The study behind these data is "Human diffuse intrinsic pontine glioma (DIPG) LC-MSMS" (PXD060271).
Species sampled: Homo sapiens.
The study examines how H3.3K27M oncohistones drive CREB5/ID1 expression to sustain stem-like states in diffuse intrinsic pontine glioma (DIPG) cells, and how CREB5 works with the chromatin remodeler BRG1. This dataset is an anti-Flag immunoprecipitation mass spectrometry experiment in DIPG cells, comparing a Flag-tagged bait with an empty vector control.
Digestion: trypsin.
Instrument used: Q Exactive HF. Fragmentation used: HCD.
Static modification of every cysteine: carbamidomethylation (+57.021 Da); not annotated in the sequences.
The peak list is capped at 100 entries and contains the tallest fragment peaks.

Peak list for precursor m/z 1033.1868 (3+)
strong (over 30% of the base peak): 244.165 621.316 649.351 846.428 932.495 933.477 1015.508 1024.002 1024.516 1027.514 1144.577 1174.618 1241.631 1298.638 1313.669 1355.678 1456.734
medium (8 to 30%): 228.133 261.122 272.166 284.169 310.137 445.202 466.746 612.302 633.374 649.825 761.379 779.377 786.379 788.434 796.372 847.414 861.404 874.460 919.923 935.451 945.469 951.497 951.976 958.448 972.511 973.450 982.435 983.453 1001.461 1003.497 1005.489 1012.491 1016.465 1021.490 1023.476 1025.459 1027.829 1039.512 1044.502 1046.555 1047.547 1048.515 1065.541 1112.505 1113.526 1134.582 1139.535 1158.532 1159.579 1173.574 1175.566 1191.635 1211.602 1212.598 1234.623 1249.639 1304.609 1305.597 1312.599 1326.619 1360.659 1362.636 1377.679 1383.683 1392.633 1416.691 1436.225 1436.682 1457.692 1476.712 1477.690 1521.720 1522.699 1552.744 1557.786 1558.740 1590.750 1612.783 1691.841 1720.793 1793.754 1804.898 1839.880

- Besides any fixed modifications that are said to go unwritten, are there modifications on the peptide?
  None to report.

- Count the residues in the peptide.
  Its length is 27 residues.

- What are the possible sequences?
  1. QVFKELEFLGWYTTGGPPDPSDIHVHK (confidence 98%)

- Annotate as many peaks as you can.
  228.133: b2; 284.169: y2; 310.137: internal PPD; 466.746: y8^2+; 612.302: y11-H2O^2+; 621.316: y11^2+; 633.374: y5; 649.825: y12^2+; 779.377: y15^2+; 874.460: b7; 932.495: y8; 973.450: y18-H2O^2+; 1027.514: p-NH3^3+; 1144.577: y10; 1174.618: b10-NH3; 1175.566: b21^2+; 1191.635: b10; 1241.631: y11; 1298.638: y12; 1355.678: y13; 1456.734: y14; 1476.712: y26-NH3^2+; 1557.786: y15; 1839.880: b16-NH3

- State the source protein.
  COP9 signalosome complex subunit 6 (COPS6, Q7L5N1), residues 114 to 140.